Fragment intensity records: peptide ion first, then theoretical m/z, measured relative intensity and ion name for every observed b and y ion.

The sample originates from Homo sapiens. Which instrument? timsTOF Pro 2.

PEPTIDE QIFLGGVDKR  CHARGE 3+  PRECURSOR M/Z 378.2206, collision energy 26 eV
303.214, 66 y2; 479.771, 93 b9++; 517.309, 69 y4; 574.331, 100 y5; 631.352, 70 y6;
744.436, 80 y7

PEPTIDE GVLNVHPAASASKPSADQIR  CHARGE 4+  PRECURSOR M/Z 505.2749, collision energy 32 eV
416.262, 19 y3; 531.289, 22 y4; 602.326, 31 y5; 615.826, 30 y12++; 651.344, 26 y13++;
689.358, 43 y6; 699.870, 33 y14++; 744.402, 32 b16++; 768.400, 15 y15++; 786.410, 100 y7;
788.441, 45 b8; 914.505, 24 y8; 1001.537, 15 y9; 1072.575, 9 y10; 1230.644, 11 y12

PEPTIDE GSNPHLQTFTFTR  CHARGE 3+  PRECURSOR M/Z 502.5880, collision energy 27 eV
276.167, 16 y2; 418.206, 21 b8++; 423.235, 19 y3; 491.741, 23 b9++; 493.215, 15 b5;
507.274, 18 y8++; 524.283, 100 y4; 542.265, 29 b10++; 575.804, 28 y9++; 606.299, 14 b6;
624.330, 50 y10++; 671.351, 34 y5; 681.352, 40 y11++; 724.868, 21 y12++; 734.358, 11 b7;
772.399, 13 y6; 835.406, 14 b8; 900.457, 17 y7; 982.474, 8 b9; 1013.541, 16 y8;
1083.522, 7 b10

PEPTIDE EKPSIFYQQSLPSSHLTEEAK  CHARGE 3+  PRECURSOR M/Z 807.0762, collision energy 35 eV
347.193, 46 y3; 457.733, 62 y8++; 476.235, 56 y4; 549.775, 44 y10++; 555.314, 38 b5;
561.285, 11 b9++; 577.283, 47 y5; 606.317, 20 y11++; 661.343, 66 b11++; 690.367, 63 y6;
702.382, 57 b6; 753.385, 47 b13++; 859.423, 51 y15++; 865.431, 43 b15++; 914.458, 39 y8;
932.957, 36 y16++; 972.497, 57 b17++; 993.504, 30 b8; 1081.542, 100 y19++; 1098.543, 61 y10

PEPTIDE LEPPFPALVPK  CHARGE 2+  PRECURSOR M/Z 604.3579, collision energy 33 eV
244.166, 65 y2; 343.234, 100 y3; 624.408, 76 y6; 771.476, 96 y7; 865.482, 71 b8;
868.529, 57 y8; 965.582, 61 y9

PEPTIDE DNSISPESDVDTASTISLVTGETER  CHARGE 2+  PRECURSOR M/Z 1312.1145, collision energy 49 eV
230.077, 68 b2; 317.109, 87 b3; 430.193, 95 b4; 517.225, 76 b5; 534.252, 90 y4;
591.273, 100 y5; 692.321, 57 y6; 791.389, 45 y7; 830.353, 50 b8; 904.473, 69 y8;
945.380, 53 b9; 991.505, 67 y9; 1044.448, 29 b10; 1104.589, 46 y10; 1205.637, 14 y11;
1292.669, 58 y12; 1331.560, 59 b13; 1464.754, 55 y14

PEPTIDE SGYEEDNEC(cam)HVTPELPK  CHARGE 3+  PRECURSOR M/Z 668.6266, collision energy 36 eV
244.166, 62 y2; 308.124, 44 b3; 357.250, 61 y3; 437.167, 100 b4; 566.209, 48 b5;
583.345, 44 y5; 605.300, 45 y10++; 662.322, 41 y11++; 684.393, 38 y6; 719.835, 73 y12++;
783.461, 31 y7; 784.357, 62 y13++; 848.878, 48 y14++; 920.520, 16 y8; 930.409, 37 y15++;
958.920, 65 y16++; 1080.551, 25 y9; 1209.593, 27 y10

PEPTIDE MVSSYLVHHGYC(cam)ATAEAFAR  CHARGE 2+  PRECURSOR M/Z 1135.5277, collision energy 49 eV
464.262, 59 y4; 568.244, 44 b5; 593.304, 100 y5; 681.328, 47 b6; 917.455, 39 b8;
996.457, 30 y9; 1159.520, 37 y10; 1216.542, 50 y11; 1353.600, 54 y12

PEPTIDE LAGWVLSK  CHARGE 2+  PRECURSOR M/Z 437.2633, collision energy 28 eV
347.229, 55 y3; 446.297, 59 y4; 527.298, 62 b5; 632.377, 53 y5; 689.398, 77 y6;
760.435, 100 y7

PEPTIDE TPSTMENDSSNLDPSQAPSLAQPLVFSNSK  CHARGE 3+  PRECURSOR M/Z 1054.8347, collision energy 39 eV
348.188, 68 y3; 446.250, 51 y8++; 518.228, 51 b5; 582.288, 100 y5; 647.271, 55 b6;
681.357, 37 y6; 694.383, 54 y13++; 729.901, 61 y14++; 876.340, 48 b8; 885.973, 47 y17++;
891.493, 73 y8; 963.372, 37 b9; 1019.552, 36 y9; 1057.050, 62 y20++; 1090.589, 26 y10;
1392.558, 37 b13; 1458.795, 25 y14

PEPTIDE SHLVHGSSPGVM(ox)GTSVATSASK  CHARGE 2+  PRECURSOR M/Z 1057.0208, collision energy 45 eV
493.262, 100 y5; 574.310, 39 b5; 750.399, 64 y8; 805.395, 70 b8; 908.468, 38 y10;
1058.538, 99 b11

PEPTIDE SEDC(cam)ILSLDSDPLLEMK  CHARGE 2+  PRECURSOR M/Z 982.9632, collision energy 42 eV
278.153, 75 y2; 407.196, 60 y3; 605.224, 66 b5; 633.364, 60 y5; 718.308, 58 b6;
730.417, 61 y6; 845.444, 100 y7; 918.424, 70 b8; 1047.503, 33 y9; 1160.587, 33 y10;
1360.703, 58 y12